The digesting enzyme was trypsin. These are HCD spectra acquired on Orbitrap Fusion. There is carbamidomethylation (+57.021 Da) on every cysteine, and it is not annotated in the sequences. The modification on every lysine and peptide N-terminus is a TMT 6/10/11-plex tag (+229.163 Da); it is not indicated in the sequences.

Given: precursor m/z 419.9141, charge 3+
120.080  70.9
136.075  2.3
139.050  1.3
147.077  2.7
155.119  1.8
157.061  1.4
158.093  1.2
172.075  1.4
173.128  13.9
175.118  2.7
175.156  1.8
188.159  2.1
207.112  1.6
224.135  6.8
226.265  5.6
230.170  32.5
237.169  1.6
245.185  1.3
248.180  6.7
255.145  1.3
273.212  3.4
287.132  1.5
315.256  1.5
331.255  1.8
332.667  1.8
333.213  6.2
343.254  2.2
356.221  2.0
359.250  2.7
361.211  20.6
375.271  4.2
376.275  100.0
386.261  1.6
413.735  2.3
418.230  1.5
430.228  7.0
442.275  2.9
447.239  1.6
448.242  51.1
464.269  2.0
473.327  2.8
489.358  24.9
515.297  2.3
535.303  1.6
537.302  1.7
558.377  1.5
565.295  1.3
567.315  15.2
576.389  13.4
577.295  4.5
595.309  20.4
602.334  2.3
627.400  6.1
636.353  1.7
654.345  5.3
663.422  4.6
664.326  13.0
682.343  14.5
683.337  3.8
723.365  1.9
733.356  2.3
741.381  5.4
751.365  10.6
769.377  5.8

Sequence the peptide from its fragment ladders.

The precursor sits at m/z 419.9141 with charge 3+, so the neutral mass is 1256.720 Da.

y-ion ladder, read starting at the C-terminus, from H2O plus a proton (19.018):
y1 376.275: +357.257 = K(+229.16)
y2 489.358: +113.083 = L/I
y3 576.389: +87.031 = S
y4 663.422: +87.033 = S
Final y -> MH+: 594.31 = an unread stretch

The b series goes from the N-terminus, and its starting value is a proton (1.007):
b1 361.211: +360.204 = M with the terminal +229.16
b2 448.242: +87.031 = S
b3 595.309: +147.067 = F
b4 682.343: +87.034 = S
b5 769.377: +87.034 = S
Taking water and the last b ion from MH+ leaves 470.34 = possibly K(+229.16) + L/I

So the match is MSFSSLK, and its mass works out to 1256.720 Da. Telling L from I takes more than these masses.

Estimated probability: 99%
Interpreted peaks: 120.080 imm. F | 230.170 tag ion | 245.185 y2^2+ | 333.213 a1 | 359.250 y1-NH3 | 361.211 b1 | 376.275 y1 | 430.228 b2-H2O | 448.242 b2 | 489.358 y2 | 558.377 y3-H2O | 567.315 a3 | 576.389 y3 | 577.295 b3-H2O | 595.309 b3 | 654.345 a4 | 663.422 y4 | 664.326 b4-H2O | 682.343 b4 | 741.381 a5 | 751.365 b5-H2O | 769.377 b5